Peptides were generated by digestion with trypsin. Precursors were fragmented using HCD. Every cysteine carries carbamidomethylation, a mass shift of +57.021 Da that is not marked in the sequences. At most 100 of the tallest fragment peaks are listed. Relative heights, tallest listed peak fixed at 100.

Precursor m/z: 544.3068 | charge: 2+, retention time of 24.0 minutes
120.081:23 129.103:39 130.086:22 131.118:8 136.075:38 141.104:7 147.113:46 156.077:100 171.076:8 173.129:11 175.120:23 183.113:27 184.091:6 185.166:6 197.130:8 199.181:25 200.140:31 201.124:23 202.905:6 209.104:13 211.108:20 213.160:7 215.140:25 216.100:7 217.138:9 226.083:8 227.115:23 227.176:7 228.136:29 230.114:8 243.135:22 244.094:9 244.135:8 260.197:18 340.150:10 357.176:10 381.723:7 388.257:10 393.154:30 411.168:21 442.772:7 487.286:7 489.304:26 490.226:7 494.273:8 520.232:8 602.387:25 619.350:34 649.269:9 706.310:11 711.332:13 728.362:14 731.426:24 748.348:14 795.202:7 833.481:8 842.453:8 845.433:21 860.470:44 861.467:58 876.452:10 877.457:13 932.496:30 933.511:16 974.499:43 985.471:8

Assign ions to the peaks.
y1+ = 147.113, y2+ = 260.197, y3+ = 388.257, y4+ = 489.304, y5+ = 602.387, y6+ = 731.426, y7+ = 860.470, y8+ = 974.499, b2+ = 228.136, b3+ = 357.176, y1-H2O+ = 129.103, y1-NH3+ = 130.086, y7-H2O+ = 842.453, b2-NH3+ = 211.108, b3-NH3+ = 340.150, a2+ = 200.140

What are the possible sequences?
LNEELTQLK
Conf.: 99%
Alternatives: none found

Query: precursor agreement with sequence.
Theoretical m/z = 544.3033, thus error = +6.4 ppm.

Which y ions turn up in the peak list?
y1, y2, y3, y4, y5, y6, y7 and y8.

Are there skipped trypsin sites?
None present.